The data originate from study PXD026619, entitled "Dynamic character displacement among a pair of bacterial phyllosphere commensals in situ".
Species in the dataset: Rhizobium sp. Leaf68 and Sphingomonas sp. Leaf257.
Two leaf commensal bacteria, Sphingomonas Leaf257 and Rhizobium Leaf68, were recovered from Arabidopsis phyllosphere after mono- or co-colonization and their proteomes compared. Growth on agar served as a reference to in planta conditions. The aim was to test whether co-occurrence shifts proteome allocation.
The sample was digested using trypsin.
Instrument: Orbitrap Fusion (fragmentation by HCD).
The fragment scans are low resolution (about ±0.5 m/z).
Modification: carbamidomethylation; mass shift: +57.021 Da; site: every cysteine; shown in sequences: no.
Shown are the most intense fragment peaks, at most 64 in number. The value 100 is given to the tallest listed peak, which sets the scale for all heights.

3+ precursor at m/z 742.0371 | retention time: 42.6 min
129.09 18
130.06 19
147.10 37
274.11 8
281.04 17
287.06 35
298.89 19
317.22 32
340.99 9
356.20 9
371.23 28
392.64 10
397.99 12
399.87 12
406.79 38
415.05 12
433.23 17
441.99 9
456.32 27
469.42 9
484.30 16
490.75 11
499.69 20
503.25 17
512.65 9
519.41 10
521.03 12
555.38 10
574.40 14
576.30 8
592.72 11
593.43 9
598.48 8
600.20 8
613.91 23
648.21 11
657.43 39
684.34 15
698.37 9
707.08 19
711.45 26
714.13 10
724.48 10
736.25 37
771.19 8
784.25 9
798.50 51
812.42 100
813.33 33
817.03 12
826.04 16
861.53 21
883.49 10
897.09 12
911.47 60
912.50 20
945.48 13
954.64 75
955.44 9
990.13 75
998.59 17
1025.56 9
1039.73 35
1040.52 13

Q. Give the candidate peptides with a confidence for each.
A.
#1 RQGAAAEGAVSGEELSHAADAVK (99%)

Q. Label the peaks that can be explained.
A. {"y1+": 147.10, "y3+": 317.22, "y5+": 503.25, "y6+": 574.40, "y7+": 711.45, "y7++": 356.20, "y8+": 798.50, "y8++": 399.87, "y10+": 1040.52, "y12++": 613.91, "y14++": 707.08, "y16++": 771.19, "b5+": 484.30, "b6+": 555.38, "b7+": 684.34, "b8++": 371.23, "b9+": 812.42, "b9++": 406.79, "b11+": 998.59, "b11++": 499.69, "b15++": 714.13, "b17++": 826.04, "b18++": 861.53, "b19++": 897.09, "b20++": 954.64, "b21++": 990.13, "b22++": 1039.73, "y1-NH3+": 130.06, "b11-H2O++": 490.75, "b12-H2O++": 519.41, "b17-H2O++": 817.03, "b20-H2O++": 945.48, "a10+": 883.49, "a1+ or y1-H2O+": 129.09, "y13++ or b14++": 657.43, "y9+ or b10+": 911.47, "p-H2O+++": 736.25, "b9+ M+1": 813.33}

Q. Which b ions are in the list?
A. b5, b6, b7, b8, b9, b11, b15, b17, b18, b19, b20, b21 and b22.

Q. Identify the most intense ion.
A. The identity of the m/z 812.42 peak is b9+: the first 9 residues (RQGAAAEGA), charge 1+.

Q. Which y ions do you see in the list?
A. y1, y3, y5, y6, y7, y8, y10, y12, y14 and y16.

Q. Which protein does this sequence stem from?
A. Hemolysin D (NS258_10660, A0A147J7V3, Sphingomonas sanguinis), residues 151 to 173; it is shared, with other genes numbering 4.